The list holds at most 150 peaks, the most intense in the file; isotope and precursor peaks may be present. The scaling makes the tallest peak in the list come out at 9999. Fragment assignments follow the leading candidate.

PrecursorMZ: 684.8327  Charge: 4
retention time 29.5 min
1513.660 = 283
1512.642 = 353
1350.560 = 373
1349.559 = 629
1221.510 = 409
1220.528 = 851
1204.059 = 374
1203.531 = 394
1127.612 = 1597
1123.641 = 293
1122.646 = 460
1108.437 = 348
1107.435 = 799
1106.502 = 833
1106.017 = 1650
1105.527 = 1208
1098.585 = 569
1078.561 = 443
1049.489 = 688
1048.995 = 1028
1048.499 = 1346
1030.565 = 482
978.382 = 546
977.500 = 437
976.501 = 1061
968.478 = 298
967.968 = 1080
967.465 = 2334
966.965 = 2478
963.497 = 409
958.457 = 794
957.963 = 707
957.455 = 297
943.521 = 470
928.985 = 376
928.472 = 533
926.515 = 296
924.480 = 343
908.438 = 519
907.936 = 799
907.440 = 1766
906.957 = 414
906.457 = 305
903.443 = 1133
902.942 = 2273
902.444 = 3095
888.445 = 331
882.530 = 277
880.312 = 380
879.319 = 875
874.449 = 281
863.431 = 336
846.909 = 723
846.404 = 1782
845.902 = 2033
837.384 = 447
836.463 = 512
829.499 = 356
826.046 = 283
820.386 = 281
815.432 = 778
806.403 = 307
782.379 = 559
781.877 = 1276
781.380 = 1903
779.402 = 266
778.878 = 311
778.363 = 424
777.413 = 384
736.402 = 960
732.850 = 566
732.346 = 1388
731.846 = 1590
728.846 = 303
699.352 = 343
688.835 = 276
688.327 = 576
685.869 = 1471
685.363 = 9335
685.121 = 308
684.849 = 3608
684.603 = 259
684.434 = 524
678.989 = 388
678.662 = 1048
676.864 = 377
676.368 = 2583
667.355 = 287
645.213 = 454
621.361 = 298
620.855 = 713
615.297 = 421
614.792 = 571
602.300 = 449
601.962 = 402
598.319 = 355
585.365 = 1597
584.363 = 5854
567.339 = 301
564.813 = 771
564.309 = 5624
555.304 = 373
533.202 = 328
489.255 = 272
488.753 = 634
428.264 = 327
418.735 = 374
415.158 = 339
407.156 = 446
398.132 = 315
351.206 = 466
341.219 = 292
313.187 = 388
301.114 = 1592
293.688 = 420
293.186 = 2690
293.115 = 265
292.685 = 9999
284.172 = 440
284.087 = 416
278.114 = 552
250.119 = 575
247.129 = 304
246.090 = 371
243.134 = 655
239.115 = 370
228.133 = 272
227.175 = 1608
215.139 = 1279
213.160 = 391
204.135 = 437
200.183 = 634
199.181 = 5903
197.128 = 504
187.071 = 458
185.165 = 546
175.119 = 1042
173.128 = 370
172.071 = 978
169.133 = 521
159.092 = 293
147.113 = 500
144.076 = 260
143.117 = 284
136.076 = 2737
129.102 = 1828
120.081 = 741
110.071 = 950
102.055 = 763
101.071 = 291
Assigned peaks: 175.119 (y1 +R), 584.363 (y5), 292.685 (y5²⁺), 976.501 (y9), 488.753 (y9²⁺), 614.792 (y11²⁺ +HD), 688.327 (y12²⁺ +F), 731.846 (y13²⁺ +S), 781.380 (y14²⁺ +V), 845.902 (y15²⁺ +E), 902.444 (y16²⁺ +L), 601.962 (y16³⁺), 966.965 (y17²⁺ +E), 1048.499 (y18²⁺ +Y), 1105.527 (y19²⁺ +N), 837.384 (y22³⁺ +NGE), 227.175 (b2 +LI), 341.219 (b3 +N), 567.339 (y5-NH3), 284.172 (y5-NH3²⁺), 957.963 (y17-H2O²⁺), 199.181 (a2), 144.076 (internal-NG-CO), 172.071 (internal-NG), 187.071 (internal-GE), 215.139 (internal-EL-CO), 228.133 (internal-IN), 243.134 (internal-EL), 250.119 (internal-NY-CO), 278.114 (internal-NY), 293.115 (internal-YE), 301.114 (internal-NGE), 407.156 (internal-ENY), 415.158 (internal-NGEN), 102.055 (imm E), 110.071 (imm H), 120.081 (imm F), 136.076 (imm Y), 200.183 (a2 isotope), 293.186 (y5²⁺ isotope), 293.688 (y5²⁺ 2nd isotope), 489.255 (y9²⁺ isotope), 585.365 (y5 isotope), 602.300 (y16³⁺ isotope), 615.297 (y11²⁺ isotope), 688.835 (y12²⁺ isotope), 732.346 (y13²⁺ isotope), 732.850 (y13²⁺ 2nd isotope), 781.877 (y14²⁺ isotope), 782.379 (y14²⁺ 2nd isotope), 846.404 (y15²⁺ isotope), 846.909 (y15²⁺ 2nd isotope), 902.942 (y16²⁺ isotope), 903.443 (y16²⁺ 2nd isotope), 958.457 (y17-H2O²⁺ isotope), 967.465 (y17²⁺ isotope), 967.968 (y17²⁺ 2nd isotope), 968.478 (y17²⁺ 3rd isotope), 977.500 (y9 isotope), 1048.995 (y18²⁺ isotope), 1049.489 (y18²⁺ 2nd isotope)
Leading candidate: LINGENYELEVSFHDGYGDPGVRR (0.99)
Mods: none | Theoretical neutral mass: 2735.2940 Da | Share of listed intensity explained: 55% | Backbone bonds with an ion: 14 of 23 | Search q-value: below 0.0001 | Residues whose order the peaks leave open: G4-E5, H14-D15, G16-D19, P20-R23

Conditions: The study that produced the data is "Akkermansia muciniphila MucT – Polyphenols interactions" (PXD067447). Sample from Akkermansia muciniphila ATCC BAA-835. Sample conditions: strain: MucT (ATCC BAA-835); material: cells; medium: basal medium; treatment: vehicle control; time: 12 h. The digesting enzyme was trypsin. Tandem mass spectra were obtained on Orbitrap Exploris 480 by means of HCD fragmentation.